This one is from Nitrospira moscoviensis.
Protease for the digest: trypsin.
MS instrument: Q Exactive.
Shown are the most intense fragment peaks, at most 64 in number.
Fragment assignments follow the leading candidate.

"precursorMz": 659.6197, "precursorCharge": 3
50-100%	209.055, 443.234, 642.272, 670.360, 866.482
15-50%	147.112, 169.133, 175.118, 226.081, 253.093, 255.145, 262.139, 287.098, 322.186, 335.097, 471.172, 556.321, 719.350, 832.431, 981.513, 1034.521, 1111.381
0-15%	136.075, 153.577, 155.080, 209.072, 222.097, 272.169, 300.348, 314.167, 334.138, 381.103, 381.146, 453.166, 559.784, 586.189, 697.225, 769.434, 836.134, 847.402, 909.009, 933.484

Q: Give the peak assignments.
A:
ion	m/z
y1	175.118
y2	272.169
y4	443.234
y5	556.321
y6	670.360
y7	769.434
y8	866.482
y9	981.513
y10++	559.784
b2	226.081
b10	1111.381
y2-NH3	255.145
b2-NH3	209.055
b4-NH3	381.103
HD internal	253.093
NGD internal	287.098

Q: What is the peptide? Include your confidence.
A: (pyro)-QNGDQDSMHDPVNIGNPR
Reliability: 99%

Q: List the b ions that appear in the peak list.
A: b2 and b10.

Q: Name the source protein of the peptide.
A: UDP-glucuronate decarboxylase (Uxs, A0A0K2GFL2), residues 248 to 265.

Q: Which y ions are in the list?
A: y1, y2, y4, y5, y6, y7, y8, y9 and y10.